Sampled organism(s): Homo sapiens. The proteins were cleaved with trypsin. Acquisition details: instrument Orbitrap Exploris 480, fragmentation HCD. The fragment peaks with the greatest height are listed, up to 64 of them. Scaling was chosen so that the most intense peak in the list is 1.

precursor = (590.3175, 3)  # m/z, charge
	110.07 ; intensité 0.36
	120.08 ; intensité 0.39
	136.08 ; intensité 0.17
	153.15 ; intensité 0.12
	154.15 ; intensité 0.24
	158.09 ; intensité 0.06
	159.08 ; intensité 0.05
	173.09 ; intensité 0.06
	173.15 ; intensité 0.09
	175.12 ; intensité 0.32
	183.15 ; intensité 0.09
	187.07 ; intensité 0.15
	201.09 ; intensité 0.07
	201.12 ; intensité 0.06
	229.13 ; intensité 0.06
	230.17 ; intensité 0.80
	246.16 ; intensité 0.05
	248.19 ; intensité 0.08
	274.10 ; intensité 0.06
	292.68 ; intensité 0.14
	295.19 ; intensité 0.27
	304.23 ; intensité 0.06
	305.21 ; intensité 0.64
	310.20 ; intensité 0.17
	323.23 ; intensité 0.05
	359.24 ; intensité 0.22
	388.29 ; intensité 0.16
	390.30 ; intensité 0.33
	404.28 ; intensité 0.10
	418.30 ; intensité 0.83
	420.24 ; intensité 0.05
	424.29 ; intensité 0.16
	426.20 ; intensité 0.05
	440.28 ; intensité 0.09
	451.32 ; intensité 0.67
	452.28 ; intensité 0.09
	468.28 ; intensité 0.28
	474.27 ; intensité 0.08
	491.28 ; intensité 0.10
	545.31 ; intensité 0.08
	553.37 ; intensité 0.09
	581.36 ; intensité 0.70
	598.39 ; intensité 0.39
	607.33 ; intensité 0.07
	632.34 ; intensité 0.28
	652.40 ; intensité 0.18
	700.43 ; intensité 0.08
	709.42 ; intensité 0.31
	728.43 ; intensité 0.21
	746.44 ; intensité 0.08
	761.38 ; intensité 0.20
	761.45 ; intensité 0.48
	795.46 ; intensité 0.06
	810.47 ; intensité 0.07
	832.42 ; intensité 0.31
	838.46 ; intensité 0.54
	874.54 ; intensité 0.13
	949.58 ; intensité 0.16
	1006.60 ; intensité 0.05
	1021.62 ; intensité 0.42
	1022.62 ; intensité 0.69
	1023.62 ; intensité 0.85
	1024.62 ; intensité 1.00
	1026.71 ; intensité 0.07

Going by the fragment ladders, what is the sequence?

A precursor at m/z 590.3175 with charge 3+ means a neutral mass of 1767.931 Da.

Reading the y ions from the C-terminus, with water plus a proton (19.018) as the start:
y1 175.12: +156.10 = R
y2 246.16: +71.04 = A
y3 359.24: +113.08 = L/I
y4 474.27: +115.03 = D
y5 545.31: +71.04 = A
y6 632.34: +87.03 = S
y7 761.38: +129.04 = E
y8 832.42: +71.04 = A
Between the last y ion and the whole peptide (MH+): 936.52 = a gap, left open

Series: b; read from: N-terminus; start: a proton (1.007):
b1 468.28: +467.27 = Y with the terminal +304.21
b2 581.36: +113.08 = L/I
b3 652.40: +71.04 = A
b4 709.42: +57.02 = G
b5 838.46: +129.04 = E

From b 838.46, y 832.42 and the neutral mass: 99.07 = V

For the matched peptide, [TMTpro]-YLAGEVAESADIAR, the calculated mass is 1767.933 Da. Caveat: nothing in these steps tells L from I.

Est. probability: 99%
Assigned peaks: 136.08 -> immonium Y; 158.09 -> y_1-NH3; 175.12 -> y_1; 229.13 -> y_2-NH3; 246.16 -> y_2; 274.10 -> internal-SAD; 305.21 -> tag ion; 359.24 -> y_3; 440.28 -> a_1; 468.28 -> b_1; 474.27 -> y_4; 545.31 -> y_5; 553.37 -> a_2; 581.36 -> b_2; 632.34 -> y_6; 652.40 -> b_3; 709.42 -> b_4; 761.38 -> y_7; 810.47 -> a_5; 832.42 -> y_8; 838.46 -> b_5